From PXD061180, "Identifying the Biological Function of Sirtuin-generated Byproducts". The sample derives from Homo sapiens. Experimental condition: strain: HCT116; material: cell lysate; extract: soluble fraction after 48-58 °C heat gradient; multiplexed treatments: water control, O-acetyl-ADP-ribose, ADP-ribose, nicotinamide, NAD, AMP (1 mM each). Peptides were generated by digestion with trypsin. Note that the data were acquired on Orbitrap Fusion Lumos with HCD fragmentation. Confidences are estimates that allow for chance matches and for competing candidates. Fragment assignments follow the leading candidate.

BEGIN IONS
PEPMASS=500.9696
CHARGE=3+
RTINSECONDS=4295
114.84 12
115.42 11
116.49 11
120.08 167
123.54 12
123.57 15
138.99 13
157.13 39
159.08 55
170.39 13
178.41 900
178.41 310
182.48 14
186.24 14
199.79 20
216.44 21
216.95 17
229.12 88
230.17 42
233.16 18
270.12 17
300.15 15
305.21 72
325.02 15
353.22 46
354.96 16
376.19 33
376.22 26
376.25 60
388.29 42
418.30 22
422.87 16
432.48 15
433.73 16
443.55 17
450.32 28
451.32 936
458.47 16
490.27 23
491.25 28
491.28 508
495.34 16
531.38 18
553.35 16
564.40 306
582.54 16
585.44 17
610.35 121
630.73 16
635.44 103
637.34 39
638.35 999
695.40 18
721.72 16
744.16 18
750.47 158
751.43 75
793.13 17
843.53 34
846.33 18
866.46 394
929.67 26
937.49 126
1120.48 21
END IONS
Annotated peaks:
ion	m/z
y1 +K(+304.21)	451.32
y2 +L	564.40
y3 +A	635.44
y4 +D	750.47
b1 +(+304.21)-A	376.25
b2 +D	491.28
b3 +F	638.35
b4 +I	751.43
b5 +D	866.46
b6 +A	937.49
a3	610.35
internal-ID	229.12
internal-IDA	300.15
internal-DFI	376.19
imm. F	120.08
tag ion	305.21
Possible identities:
1. (+304.21)-ADFIDALK(+304.21) (99%)
Modifications: a TMTpro tag on the N-terminus and a TMTpro tag on K8; Formula: C57[13C]14H115N11[15N]4O19; Theoretical neutral mass: 1499.8845 Da; Explained intensity: 66%; Cleavages seen: 7 of 7; Source protein: NPC intracellular cholesterol transporter 1 (NPC1, O15118); Protein's organism: Homo sapiens; Termini: one end was not made by the enzyme